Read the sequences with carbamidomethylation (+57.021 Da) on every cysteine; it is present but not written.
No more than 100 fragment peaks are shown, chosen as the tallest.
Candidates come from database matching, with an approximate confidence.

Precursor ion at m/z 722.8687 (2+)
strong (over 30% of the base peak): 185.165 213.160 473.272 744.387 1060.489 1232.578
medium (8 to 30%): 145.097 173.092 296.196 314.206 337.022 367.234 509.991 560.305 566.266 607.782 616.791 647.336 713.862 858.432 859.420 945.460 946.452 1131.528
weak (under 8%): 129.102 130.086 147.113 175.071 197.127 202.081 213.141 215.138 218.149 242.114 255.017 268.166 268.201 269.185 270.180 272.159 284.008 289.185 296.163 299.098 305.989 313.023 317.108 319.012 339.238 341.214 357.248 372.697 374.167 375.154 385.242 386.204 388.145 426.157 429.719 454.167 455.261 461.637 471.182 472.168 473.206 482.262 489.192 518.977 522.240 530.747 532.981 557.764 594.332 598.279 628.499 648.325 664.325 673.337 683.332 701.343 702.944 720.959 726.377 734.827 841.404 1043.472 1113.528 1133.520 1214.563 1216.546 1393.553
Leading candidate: VLTAN(+0.98)SNPSSPSAAK
Confidence in the match: fairly high
Other contenders: VLTANSN(+0.98)PSSPSAAK, very low
The site of the modification is ambiguous.
Formula: C60H101N17O24 | Precursor mass error: +1.6 ppm | Protein match: MRG/MORF4L-binding protein (MRGBP, Q9NV56) | Position in protein: 186-200 | Protein's organism: Homo sapiens | Neutral mass: 1443.723 Da | Stretches of unproven order: P11-S12
Fragment matches, assuming the first: 147.113: y(1), 218.149: y(2), 289.185: y(3), 473.272: y(5), 560.305: y(6), 647.336: y(7), 744.387: y(8), 372.697: y(8)++, 858.432: y(9), 429.719: y(9)++, 945.460: y(10), 1060.489: y(11), 530.747: y(11)++, 1131.528: y(12), 566.266: y(12)++, 1232.578: y(13), 616.791: y(13)++, 673.337: y(14)++, 213.160: b(2), 314.206: b(3), 385.242: b(4), 701.343: b(7), 129.102: y(1)-H2O, 130.086: y(1)-NH3, 272.159: y(3)-NH3, 455.261: y(5)-H2O, 726.377: y(8)-H2O, 841.404: y(9)-NH3, 1043.472: y(11)-NH3, 522.240: y(11)-NH3++, 1113.528: y(12)-H2O, 1214.563: y(13)-H2O, 607.782: y(13)-H2O++, 664.325: y(14)-H2O++, 296.196: b(3)-H2O, 367.234: b(4)-H2O, 482.262: b(5)-H2O, 683.332: b(7)-H2O, 185.165: a(2), 357.248: a(4), 713.862: prec-H2O++, 145.097: int(TA-CO), 173.092: int(TA), 175.071: int(SS), 197.127: int(LT-H2O), 202.081: int(SN), 215.138: int(LT), 299.098: int(N(+0.98)SN-H2O), 317.108: int(N(+0.98)SN), 388.145: int(AN(+0.98)SN)

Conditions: The sample comes from Homo sapiens. Proteolytic enzyme: trypsin. The method of fragmentation was HCD.